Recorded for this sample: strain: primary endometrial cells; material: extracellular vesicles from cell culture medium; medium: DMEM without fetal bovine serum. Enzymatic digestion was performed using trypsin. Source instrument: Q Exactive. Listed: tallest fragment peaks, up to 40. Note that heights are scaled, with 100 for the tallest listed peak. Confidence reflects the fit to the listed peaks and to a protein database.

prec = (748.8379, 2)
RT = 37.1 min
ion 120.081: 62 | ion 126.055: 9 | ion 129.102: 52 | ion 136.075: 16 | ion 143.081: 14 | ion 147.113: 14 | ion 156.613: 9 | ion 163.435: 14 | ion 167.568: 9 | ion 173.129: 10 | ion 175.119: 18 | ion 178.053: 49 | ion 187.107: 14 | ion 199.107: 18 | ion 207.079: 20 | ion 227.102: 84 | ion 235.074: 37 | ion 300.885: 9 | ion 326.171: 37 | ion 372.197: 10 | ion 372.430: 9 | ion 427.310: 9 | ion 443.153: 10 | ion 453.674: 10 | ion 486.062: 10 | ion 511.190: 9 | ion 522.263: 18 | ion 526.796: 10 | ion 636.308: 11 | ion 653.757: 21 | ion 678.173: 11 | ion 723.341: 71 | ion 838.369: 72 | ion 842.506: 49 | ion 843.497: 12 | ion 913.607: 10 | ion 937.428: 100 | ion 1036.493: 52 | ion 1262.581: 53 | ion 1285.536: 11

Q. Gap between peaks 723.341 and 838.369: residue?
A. The residue mass of aspartate (D) is 115.027, which matches the gap of 115.028.

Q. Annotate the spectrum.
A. 175.119 y1, 522.263 y4, 636.308 y5, 723.341 y6, 838.369 y7, 937.428 y8, 1036.493 y9, 1262.581 y11, 235.074 b2, 443.153 b4-H2O, 207.079 a2, 199.107 internal PE-CO, 227.102 internal PE, 326.171 internal PEV, 136.075 Y immonium

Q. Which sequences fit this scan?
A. M(ox)SPEVVDSNPYSR (almost certain, 99%)